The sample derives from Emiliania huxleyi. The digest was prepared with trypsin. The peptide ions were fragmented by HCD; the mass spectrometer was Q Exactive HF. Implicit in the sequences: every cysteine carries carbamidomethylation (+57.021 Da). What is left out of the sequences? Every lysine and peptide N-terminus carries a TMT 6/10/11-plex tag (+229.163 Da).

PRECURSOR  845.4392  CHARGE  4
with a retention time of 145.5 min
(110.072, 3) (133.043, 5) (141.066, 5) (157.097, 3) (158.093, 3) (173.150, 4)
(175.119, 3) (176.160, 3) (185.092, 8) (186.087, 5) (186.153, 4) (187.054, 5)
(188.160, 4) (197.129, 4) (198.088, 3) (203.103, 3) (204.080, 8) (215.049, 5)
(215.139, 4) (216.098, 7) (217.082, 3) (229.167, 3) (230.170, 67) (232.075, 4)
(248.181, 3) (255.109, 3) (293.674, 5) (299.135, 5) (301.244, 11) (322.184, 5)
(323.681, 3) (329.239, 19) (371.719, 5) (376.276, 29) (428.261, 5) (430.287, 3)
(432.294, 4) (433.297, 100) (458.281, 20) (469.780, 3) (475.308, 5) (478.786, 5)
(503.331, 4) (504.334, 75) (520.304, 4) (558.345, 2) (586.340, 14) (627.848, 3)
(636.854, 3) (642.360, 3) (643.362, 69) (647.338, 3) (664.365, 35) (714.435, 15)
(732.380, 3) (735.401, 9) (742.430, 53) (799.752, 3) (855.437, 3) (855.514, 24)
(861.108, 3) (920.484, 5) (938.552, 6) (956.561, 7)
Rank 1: VEQGVITTNTEVIFM[Oxidation]PTHTDANACAGK (prob. 0.90)
Modifications: oxidation on M15 | Measured neutral mass: 3377.728 Da | Residues whose order the peaks leave open: T8-D20, A21-N22
Peak annotations: 376.28 -> y1 +K, 433.30 -> y2 +G, 504.33 -> y3 +A, 664.37 -> y4 +C, 735.40 -> y5 +A, 920.48 -> y7 +AN, 329.24 -> b1 +V, 458.28 -> b2 +E, 586.34 -> b3 +Q, 643.36 -> b4 +G, 742.43 -> b5 +V, 855.51 -> b6 +I, 956.56 -> b7 +T, 647.34 -> y4-NH3, 938.55 -> b7-H2O, 301.24 -> a1, 430.29 -> a2, 558.35 -> a3, 714.44 -> a5, 157.10 -> int GV, 158.09 -> int QG-CO, 185.09 -> int TT-H2O, 186.09 -> int QG, 197.13 -> int IT-H2O, 198.09 -> int TN-H2O, 203.10 -> int TT, 204.08 -> int AC-CO, 215.14 -> int IT, 216.10 -> int TN, 217.08 -> int TD, 232.08 -> int AC, 110.07 -> imm(H), 133.04 -> imm(C(cam)), 230.17 -> cleaved tag